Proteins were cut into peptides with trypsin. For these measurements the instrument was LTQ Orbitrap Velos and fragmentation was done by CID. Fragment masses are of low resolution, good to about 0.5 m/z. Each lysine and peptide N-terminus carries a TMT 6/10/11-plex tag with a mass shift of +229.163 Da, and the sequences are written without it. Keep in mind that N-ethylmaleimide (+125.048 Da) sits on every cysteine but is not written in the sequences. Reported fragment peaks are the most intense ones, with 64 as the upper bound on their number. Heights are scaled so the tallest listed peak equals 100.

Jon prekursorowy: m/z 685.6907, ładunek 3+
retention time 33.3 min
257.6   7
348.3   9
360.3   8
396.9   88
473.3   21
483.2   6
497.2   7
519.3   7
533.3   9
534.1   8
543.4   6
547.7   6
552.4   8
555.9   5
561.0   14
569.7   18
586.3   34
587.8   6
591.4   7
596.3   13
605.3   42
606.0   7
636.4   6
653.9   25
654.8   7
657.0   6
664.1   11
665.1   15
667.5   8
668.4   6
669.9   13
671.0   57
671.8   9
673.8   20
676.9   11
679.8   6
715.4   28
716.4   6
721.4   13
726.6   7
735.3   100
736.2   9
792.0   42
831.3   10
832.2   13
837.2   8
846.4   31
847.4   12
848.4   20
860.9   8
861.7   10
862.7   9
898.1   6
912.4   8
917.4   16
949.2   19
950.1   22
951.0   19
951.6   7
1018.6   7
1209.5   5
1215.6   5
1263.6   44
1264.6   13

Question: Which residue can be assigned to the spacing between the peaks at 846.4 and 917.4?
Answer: The two peaks differ by 71.0; this matches alanine (A), residue mass 71.0.

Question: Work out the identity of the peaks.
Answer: 473.3 -> y4, 586.3 -> y5, 715.4 -> y6, 846.4 -> y7, 917.4 -> y8, 1018.6 -> y9, 1263.6 -> y12, 257.6 -> b2++, 396.9 -> b4++, 519.3 -> b7++, 569.7 -> b8++, 1209.5 -> b9, 605.3 -> b9++, 671.0 -> b10++, 735.3 -> b11++, 792.0 -> b12++, 848.4 -> b13++, 912.4 -> b14++, 497.2 -> b2-NH3, 596.3 -> b9-H2O++, 679.8 -> prec-H2O+++, 716.4 -> y6 isotope, 847.4 -> y7 isotope, 1264.6 -> y12 isotope

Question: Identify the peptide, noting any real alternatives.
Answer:
  QRYDGSTTAMEILQGR, confident, 99%

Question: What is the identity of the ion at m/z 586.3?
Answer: m/z 586.3 is identified as y5, representing the last 5 residues (ILQGR), charge 1+.

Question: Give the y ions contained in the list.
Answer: y4, y5, y6, y7, y8, y9 and y12.

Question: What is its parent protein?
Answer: WW domain-containing oxidoreductase (Wwox, Q91WL8), residues 105 to 120.